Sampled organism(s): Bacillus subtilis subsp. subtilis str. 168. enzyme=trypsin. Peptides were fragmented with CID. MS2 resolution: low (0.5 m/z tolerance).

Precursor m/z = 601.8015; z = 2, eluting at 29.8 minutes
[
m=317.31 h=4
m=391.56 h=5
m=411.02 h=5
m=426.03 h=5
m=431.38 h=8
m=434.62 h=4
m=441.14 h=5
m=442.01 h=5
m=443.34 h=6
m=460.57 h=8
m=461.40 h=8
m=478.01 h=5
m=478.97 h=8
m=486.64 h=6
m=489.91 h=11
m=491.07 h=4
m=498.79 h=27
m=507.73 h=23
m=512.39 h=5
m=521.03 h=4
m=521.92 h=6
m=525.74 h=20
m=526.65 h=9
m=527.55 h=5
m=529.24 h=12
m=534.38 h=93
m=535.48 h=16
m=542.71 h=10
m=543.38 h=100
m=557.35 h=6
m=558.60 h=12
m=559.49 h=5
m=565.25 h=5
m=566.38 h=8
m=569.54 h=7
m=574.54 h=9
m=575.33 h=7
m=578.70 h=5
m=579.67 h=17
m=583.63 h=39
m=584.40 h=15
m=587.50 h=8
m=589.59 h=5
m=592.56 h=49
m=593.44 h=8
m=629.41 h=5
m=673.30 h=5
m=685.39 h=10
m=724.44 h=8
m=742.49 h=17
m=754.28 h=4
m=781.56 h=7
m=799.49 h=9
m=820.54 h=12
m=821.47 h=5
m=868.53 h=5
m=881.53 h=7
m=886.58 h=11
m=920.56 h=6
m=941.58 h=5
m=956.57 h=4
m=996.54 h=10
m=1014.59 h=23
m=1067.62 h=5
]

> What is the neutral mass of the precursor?
1201.588 Da = 2 × (m/z − 1.00728).

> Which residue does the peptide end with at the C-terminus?
Valine, written V.

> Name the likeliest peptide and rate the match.
1. ELRDDLGSQAV: 99%

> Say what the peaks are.
y3 (317.31); y5 (461.40); y6 (574.54); b5 (629.41); b6 (742.49); b7 (799.49); b8 (886.58); b9 (1014.59); b10²⁺ (543.38); y5-H2O (443.34); b6-H2O (724.44); b7-H2O (781.56); b8-H2O (868.53); b9-H2O (996.54); b10-H2O (1067.62); b10-H2O²⁺ (534.38); p-H2O²⁺ (592.56)

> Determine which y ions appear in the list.
y3, y5 and y6.

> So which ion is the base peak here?
The signal at m/z 543.38 corresponds to b10²⁺, namely the first 10 residues (ELRDDLGSQA), charge 2+.

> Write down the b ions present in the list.
b5, b6, b7, b8, b9 and b10.